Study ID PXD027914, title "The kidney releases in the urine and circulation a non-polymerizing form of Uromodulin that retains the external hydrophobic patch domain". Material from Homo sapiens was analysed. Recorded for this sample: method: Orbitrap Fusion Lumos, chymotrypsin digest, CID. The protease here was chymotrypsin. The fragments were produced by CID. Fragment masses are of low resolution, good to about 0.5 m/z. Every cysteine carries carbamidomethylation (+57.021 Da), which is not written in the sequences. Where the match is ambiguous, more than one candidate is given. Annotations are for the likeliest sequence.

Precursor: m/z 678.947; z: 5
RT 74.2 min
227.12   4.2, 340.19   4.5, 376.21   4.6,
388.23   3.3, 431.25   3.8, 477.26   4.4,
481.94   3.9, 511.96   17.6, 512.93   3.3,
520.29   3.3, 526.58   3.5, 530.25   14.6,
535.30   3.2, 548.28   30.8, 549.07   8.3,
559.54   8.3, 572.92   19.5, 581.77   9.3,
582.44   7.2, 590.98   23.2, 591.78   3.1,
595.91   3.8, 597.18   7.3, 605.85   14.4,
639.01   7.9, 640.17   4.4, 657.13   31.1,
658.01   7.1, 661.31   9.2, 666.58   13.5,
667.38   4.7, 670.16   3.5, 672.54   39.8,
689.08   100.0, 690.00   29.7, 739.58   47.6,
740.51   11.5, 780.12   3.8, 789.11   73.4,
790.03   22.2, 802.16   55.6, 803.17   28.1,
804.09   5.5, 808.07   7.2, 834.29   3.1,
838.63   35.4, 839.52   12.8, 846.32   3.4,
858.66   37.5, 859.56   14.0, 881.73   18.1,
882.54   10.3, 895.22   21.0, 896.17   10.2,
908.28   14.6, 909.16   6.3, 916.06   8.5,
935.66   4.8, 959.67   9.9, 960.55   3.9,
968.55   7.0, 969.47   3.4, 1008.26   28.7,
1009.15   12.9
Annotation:
689.08: b13++ or y11++
789.11: y13++
802.16: b15++
739.58: y12++
672.54: y17+++ or b19+++
858.66: b16++
838.63: y14++
1008.26: b19++ or y17++
590.98: b11++
895.22: y15++
572.92: b16+++
511.96: b9++
908.28: b17++
605.85: b17+++
959.67: y16++
595.91: y9++
388.23: y3-H2O
Leading candidate: RLETRPGPDGTPVPELVVTGELDREN[+0.9840]RSHY (prob. 0.80)